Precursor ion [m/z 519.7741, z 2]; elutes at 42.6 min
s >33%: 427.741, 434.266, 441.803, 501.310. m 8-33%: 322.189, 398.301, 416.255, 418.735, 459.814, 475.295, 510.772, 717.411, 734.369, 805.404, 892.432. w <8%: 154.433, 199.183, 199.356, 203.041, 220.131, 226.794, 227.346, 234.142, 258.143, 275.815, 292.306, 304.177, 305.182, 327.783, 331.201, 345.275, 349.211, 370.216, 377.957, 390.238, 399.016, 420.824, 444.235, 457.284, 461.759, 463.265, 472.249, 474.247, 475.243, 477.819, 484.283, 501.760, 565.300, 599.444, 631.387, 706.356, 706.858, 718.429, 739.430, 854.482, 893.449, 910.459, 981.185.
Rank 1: RVSMPYASK, probability 90%
PTMs: none
Calculated mass: 1037.5328 Da
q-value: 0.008
Protein: von Willebrand factor (VWF, P04275)
Order taken from the database: R1-M4, P5-Y6
Marked peaks:
  805.404 b_7
  510.772 p-H2O++
  892.432 b_8
  734.369 b_6
  474.247 b_4
  305.182 y_3
  234.142 y_2
  565.300 y_5

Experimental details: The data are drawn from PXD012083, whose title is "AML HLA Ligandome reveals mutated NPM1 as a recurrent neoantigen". Source species: Homo sapiens. The study profiles HLA class I and class II (HLA-DR) ligandomes of primary acute myeloid leukemia tumor samples and two AML cell lines to look for endogenous neoantigens from recurrent shared mutations such as NPM1. Thirteen patient PBMC samples were each measured three times with complementary acquisition methods on an Orbitrap Elite, and the cell lines were measured on a Fusion Lumos. Sample conditions: material: peripheral blood mononuclear cells; clinical group: acute myeloid leukemia; extract: HLA-bound peptides (immunoprecipitation). No protease was added before measurement. MS2 fragmentation method: CID.